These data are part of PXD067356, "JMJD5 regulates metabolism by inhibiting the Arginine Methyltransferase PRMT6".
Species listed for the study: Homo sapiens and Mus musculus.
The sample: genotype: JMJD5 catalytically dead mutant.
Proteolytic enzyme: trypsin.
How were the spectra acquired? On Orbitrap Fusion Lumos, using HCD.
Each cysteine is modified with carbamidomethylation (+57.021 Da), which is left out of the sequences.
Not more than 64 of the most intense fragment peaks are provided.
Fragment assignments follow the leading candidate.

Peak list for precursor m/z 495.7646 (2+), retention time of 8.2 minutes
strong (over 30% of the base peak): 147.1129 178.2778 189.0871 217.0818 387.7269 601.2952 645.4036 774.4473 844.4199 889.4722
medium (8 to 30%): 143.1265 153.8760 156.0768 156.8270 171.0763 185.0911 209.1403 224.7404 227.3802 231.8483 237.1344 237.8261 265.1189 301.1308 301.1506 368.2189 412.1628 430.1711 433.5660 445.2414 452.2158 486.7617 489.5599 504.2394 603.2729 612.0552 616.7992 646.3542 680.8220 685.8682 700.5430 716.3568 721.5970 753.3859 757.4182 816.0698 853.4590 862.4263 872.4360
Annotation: 147.1129: y(1), 645.4036: y(5), 774.4473: y(6), 387.7269: y(6) 2+, 889.4722: y(7), 445.2414: y(7) 2+, 217.0818: b(2), 603.2729: b(5), 716.3568: b(6), 844.4199: b(7), 757.4182: y(6)-NH3, 189.0871: a(2), 486.7617: p-H2O 2+
Peptide candidates: {"TDETRLQK": "99%"}
Formula: C40H71N13O16
Calculated mass: 989.5142 Da
Error: +0.5 ppm
Intensity explained: 46%
Cleavages seen: 6 of 7
Protein match: HMG box transcription factor BBX (BBX, Q8WY36)
Observed mass: 989.515 Da